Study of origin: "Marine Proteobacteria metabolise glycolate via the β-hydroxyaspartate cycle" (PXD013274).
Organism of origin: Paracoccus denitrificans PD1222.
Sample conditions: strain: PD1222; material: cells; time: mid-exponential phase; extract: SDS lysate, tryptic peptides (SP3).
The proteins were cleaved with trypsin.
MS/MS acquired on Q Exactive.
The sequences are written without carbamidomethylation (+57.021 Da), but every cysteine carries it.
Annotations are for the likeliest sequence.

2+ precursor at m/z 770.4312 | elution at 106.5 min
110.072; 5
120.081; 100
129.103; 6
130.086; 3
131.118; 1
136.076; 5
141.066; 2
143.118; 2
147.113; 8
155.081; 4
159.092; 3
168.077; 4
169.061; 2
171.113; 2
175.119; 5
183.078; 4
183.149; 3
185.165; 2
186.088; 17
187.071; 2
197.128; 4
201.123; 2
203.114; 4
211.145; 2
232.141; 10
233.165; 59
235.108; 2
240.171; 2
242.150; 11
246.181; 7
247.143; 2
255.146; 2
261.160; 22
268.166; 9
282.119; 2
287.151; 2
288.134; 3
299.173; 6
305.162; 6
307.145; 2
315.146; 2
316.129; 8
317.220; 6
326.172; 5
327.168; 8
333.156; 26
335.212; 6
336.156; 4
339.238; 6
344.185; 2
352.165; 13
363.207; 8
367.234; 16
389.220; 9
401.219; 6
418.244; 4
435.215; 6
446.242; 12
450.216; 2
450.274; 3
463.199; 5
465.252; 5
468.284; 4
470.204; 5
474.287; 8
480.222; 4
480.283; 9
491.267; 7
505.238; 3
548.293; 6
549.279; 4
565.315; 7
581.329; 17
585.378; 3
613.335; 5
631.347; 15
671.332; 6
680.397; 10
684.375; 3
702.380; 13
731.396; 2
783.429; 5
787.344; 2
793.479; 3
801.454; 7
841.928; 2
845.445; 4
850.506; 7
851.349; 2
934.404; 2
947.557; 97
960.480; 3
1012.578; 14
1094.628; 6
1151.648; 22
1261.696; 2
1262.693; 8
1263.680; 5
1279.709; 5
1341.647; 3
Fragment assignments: 147.113: y1 +K, 246.181: y2 +V, 317.220: y3 +A, 480.283: y4 +Y, 581.329: y5 +T, 680.397: y6 +V, 793.479: y7 +L, 850.506: y8 +G, 947.557: y9 +P, 474.287: y9++, 1094.628: y10 +F, 1151.648: y11 +G, 1279.709: y12 +Q, 261.160: b2 +FL, 389.220: b3 +Q, 446.242: b4 +G, 129.103: y1-H2O, 130.086: y1-NH3, 1261.696: y12-H2O, 1262.693: y12-NH3, 631.347: y12-H2O++, 233.165: a2, 418.244: a4, 143.118: internal-GL-CO, 155.081: internal-PG, 171.113: internal-GL, 186.088: internal-QG, 201.123: internal-VT, 235.108: internal-YA, 242.150: internal-LQ, 268.166: internal-PGL, 299.173: internal-LQG, 333.156: internal-QGF, 336.156: internal-TYA, 367.234: internal-PGLV, 468.284: internal-PGLVT, 120.081: immonium F, 136.076: immonium Y
Hits: {"FLQGFPGLVTYAVK": "99%"}
Theoretical neutral mass: 1538.8497 Da; Matched intensity: 67%; Backbone bonds with an ion: 12 of 13; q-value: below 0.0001; Source protein: ornithine decarboxylase (Pden_2321, A1B4G8); Location: 46-59; Neutral mass: 1538.848 Da
Further peaks fit a co-eluting peptide: SGHPAPGSGGEESFVLLDPFHDNLLTGDGR/4 at m/z 770.37, with 175.119: y1, 232.141: y2, 282.119: b3, 505.238: y5, 845.445: y8, 934.404: b11, 960.480: y9